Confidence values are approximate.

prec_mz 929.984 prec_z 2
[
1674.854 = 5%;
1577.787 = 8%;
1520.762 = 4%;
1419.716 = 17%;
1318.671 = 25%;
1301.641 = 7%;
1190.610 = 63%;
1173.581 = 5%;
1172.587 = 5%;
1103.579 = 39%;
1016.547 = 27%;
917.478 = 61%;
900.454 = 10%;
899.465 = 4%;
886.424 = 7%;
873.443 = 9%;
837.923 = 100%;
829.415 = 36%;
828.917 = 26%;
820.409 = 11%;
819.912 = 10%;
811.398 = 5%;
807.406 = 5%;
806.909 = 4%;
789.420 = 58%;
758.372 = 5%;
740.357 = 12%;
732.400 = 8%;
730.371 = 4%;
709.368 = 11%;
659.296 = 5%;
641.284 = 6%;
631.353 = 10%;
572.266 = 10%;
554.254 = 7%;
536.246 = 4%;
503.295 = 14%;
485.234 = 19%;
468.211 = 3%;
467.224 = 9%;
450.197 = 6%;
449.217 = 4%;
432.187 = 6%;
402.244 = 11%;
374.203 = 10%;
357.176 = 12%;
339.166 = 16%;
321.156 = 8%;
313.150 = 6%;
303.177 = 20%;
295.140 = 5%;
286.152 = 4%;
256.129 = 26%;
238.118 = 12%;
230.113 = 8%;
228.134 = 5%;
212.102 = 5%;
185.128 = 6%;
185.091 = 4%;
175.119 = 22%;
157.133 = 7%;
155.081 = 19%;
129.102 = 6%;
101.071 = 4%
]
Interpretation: IAPGTTQSSVQGTQTVQR
Match probability: 0.99
Chemical formula: C76H131N25O29 | Bond coverage: 17 of 17 | Organism: Drosophila melanogaster
Peak labels:
[
1674.854 = 5% [none];
1577.787 = 8% [y15];
1520.762 = 4% [y14];
1419.716 = 17% [y13];
1318.671 = 25% [y12];
1301.641 = 7% [y12-NH3];
1190.610 = 63% [y11];
1173.581 = 5% [y11-NH3];
1172.587 = 5% [none];
1103.579 = 39% [y10];
1016.547 = 27% [y9];
917.478 = 61% [y8];
900.454 = 10% [y8-NH3];
899.465 = 4% [y8-H2O];
886.424 = 7% [none];
873.443 = 9% [y17^2];
837.923 = 100% [y16^2];
829.415 = 36% [y16-NH3^2];
828.917 = 26% [y16-H2O^2];
820.409 = 11% [none];
819.912 = 10% [none];
811.398 = 5% [none];
807.406 = 5% [none];
806.909 = 4% [none];
789.420 = 58% [y7];
758.372 = 5% [none];
740.357 = 12% [none];
732.400 = 8% [y6];
730.371 = 4% [none];
709.368 = 11% [none];
659.296 = 5% [none];
641.284 = 6% [none];
631.353 = 10% [y5];
572.266 = 10% [int PGTTQS];
554.254 = 7% [none];
536.246 = 4% [none];
503.295 = 14% [y4];
485.234 = 19% [int PGTTQ];
468.211 = 3% [none];
467.224 = 9% [none];
450.197 = 6% [none];
449.217 = 4% [none];
432.187 = 6% [none];
402.244 = 11% [y3];
374.203 = 10% [none];
357.176 = 12% [int PGTT];
339.166 = 16% [none];
321.156 = 8% [none];
313.150 = 6% [none];
303.177 = 20% [y2];
295.140 = 5% [none];
286.152 = 4% [y2-NH3];
256.129 = 26% [int PGT];
238.118 = 12% [int PGT-H2O];
230.113 = 8% [int TQ];
228.134 = 5% [int VQ];
212.102 = 5% [int TQ-H2O];
185.128 = 6% [b2];
185.091 = 4% [none];
175.119 = 22% [y1];
157.133 = 7% [a2];
155.081 = 19% [int PG];
129.102 = 6% [none];
101.071 = 4% [immonium Q]
]

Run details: The biological material was derived from Drosophila melanogaster. Proteins were proteolysed with trypsin. Instrument used: Q Exactive. Fragmentation used: HCD.